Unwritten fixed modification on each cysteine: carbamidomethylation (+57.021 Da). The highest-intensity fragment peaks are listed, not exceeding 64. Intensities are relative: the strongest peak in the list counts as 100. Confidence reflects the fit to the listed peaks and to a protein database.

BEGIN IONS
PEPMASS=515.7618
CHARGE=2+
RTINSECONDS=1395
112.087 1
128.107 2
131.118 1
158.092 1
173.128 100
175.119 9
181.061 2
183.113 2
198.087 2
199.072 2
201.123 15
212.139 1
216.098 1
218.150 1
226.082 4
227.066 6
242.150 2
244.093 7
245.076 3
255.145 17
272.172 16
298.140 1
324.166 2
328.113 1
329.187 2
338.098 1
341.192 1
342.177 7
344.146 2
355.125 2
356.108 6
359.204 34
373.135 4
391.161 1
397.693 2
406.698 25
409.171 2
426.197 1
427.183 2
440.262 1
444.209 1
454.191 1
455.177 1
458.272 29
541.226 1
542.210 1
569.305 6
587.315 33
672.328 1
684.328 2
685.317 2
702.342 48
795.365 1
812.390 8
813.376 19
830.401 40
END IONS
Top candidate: SLQDEVSPR (prob. 99%)
PTMs: none
Elemental formula: C42H71N13O17
Calculated monoisotopic mass: 1029.5091 Da
Intensity explained: 91%
Residues the ladder does not order: S1-L2
Assigned peaks: 175.119 -> y1, 272.172 -> y2, 359.204 -> y3, 458.272 -> y4, 587.315 -> y5, 702.342 -> y6, 830.401 -> y7, 201.123 -> b2, 444.209 -> b4, 158.092 -> y1-NH3, 255.145 -> y2-NH3, 341.192 -> y3-H2O, 342.177 -> y3-NH3, 440.262 -> y4-H2O, 569.305 -> y5-H2O, 684.328 -> y6-H2O, 685.317 -> y6-NH3, 812.390 -> y7-H2O, 813.376 -> y7-NH3, 406.698 -> y7-H2O^2+, 183.113 -> b2-H2O, 426.197 -> b4-H2O, 427.183 -> b4-NH3, 173.128 -> a2, 216.098 -> internal QD-CO, 227.066 -> internal DE-H2O, 242.150 -> internal LQ, 244.093 -> internal QD, 245.076 -> internal DE, 344.146 -> internal DEV, 355.125 -> internal QDE-H2O, 373.135 -> internal QDE, 112.087 -> imm. R-NH3

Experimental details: Recorded for this sample: run type: standard. Fragmentation: HCD. These are synthetic peptides, not a digest.